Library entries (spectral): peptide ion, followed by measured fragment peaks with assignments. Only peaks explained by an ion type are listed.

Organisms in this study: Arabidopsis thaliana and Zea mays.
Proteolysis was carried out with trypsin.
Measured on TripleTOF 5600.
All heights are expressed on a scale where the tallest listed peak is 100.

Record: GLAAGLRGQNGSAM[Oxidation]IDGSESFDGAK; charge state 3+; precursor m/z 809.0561
    130.091  14% = y1-NH3
    143.121  21% = a2
    171.116  40% = b2
    242.154  46% = b3
    275.174  51% = y3
    313.195  21% = b4
    390.197  14% = y4
    537.263  14% = y5
    568.305  19% = b13-H2O²⁺
    624.300  66% = y6
    639.388  24% = b7
    735.359  11% = y7-H2O
    753.354  37% = y7
    840.362  18% = y8
    879.410  13% = y9-H2O
    897.401  83% = y9
    938.537  20% = b10
    994.416  11% = y10-H2O
    995.538  11% = b11
    1012.414  100% = y10
    1065.548  18% = b12-NH3
    1082.543  18% = b12
    1107.501  12% = y11-H2O
    1125.490  50% = y11
    1153.582  14% = b13
    1272.524  16% = y12
    1282.619  14% = b14-H2O
    1300.657  13% = b14
Match probability: 99%